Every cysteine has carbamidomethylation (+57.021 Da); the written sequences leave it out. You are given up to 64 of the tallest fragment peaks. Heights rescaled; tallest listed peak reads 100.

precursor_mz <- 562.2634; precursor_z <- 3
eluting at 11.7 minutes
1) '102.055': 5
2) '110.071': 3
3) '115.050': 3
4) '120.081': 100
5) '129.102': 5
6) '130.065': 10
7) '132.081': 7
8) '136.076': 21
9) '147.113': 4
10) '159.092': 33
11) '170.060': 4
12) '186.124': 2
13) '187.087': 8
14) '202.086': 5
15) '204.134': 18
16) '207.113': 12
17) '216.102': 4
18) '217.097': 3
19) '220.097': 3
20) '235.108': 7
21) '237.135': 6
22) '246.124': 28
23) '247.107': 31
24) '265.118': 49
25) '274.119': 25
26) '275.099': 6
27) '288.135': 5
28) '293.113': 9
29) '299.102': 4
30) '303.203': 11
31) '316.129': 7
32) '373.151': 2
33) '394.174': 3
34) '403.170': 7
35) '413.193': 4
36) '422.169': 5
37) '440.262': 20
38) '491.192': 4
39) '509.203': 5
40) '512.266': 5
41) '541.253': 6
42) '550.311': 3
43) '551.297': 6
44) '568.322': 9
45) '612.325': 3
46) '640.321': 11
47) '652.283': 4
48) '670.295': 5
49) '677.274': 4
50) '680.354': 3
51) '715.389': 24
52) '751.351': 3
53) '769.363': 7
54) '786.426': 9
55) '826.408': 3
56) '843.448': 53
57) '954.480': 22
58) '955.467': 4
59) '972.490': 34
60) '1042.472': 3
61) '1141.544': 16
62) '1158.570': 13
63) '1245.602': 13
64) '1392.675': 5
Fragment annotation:
- 147.11: y1 +K
- 204.13: y2 +G
- 303.20: y3 +V
- 440.26: y4 +H
- 568.32: y5 +Q
- 715.39: y6 +F
- 786.43: y7 +A
- 843.45: y8 +G
- 972.49: y9 +E
- 1158.57: y10 +W
- 1245.60: y11 +S
- 1392.68: y12 +F
- 293.11: b2 +EY
- 129.10: y1-H2O
- 186.12: y2-H2O
- 551.30: y5-NH3
- 954.48: y9-H2O
- 955.47: y9-NH3
- 1141.54: y10-NH3
- 769.36: y13-H2O 2+
- 422.17: b3-H2O
- 509.20: b4-H2O
- 102.06: a1
- 265.12: a2
- 207.11: int. FS-CO
- 217.10: int. FS-H2O
- 235.11: int. FS
- 237.14: int. HV
- 246.12: int. SW-CO
- 274.12: int. SW
- 288.14: int. WE-CO
- 316.13: int. WE
- 373.15: int. WEG
- 413.19: int. FQH
- 512.27: int. FQHV
- 110.07: Imm-H
- 120.08: Imm-F
- 136.08: Imm-Y
- 159.09: Imm-W
Possible identities: {"EYFSWEGAFQHVGK": "very strong"}
Modifications: none | Formula: C80H105N19O22 | Mass error: +0.1 ppm | Share of listed intensity explained: 81% | Bond coverage: 12 of 13

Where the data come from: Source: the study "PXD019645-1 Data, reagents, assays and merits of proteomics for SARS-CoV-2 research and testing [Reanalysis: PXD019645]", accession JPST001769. Enzyme: trypsin. Recorded on Orbitrap Fusion Lumos.